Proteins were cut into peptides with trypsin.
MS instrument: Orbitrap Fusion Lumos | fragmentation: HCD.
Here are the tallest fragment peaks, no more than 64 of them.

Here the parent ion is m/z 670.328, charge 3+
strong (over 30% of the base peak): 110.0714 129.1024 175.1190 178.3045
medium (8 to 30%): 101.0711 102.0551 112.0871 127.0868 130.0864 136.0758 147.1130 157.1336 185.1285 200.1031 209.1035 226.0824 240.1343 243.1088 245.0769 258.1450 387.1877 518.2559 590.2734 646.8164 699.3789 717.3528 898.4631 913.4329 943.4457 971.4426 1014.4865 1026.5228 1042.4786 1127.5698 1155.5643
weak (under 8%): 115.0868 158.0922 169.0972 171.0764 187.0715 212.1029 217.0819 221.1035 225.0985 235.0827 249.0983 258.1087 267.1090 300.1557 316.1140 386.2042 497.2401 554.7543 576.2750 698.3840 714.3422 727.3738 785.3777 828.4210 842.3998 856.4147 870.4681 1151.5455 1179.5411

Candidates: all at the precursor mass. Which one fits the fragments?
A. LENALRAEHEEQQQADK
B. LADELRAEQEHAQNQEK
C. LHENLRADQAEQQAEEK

B; LADELRAEQEHAQNQEK. Series b and y, matched ions: 3 for A, 10 for B and 1 for C.

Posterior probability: 99%
Interpreted peaks: Q immonium at 101.0711; E immonium at 102.0551; H immonium at 110.0714; R-NH3 immonium at 112.0871; y1-H2O at 129.1024; y1-NH3 at 130.0864; y1 at 147.1130; a2 at 157.1336; b2 at 185.1285; y2-H2O at 258.1450; b3 at 300.1557; int ADE at 316.1140; y3-H2O at 386.2042; y3-NH3 at 387.1877; y4 at 518.2559; b11^2 at 646.8164; b6 at 698.3840; y6 at 717.3528; a8 at 870.4681; b8 at 898.4631; b9 at 1026.5228; a10 at 1127.5698; b10 at 1155.5643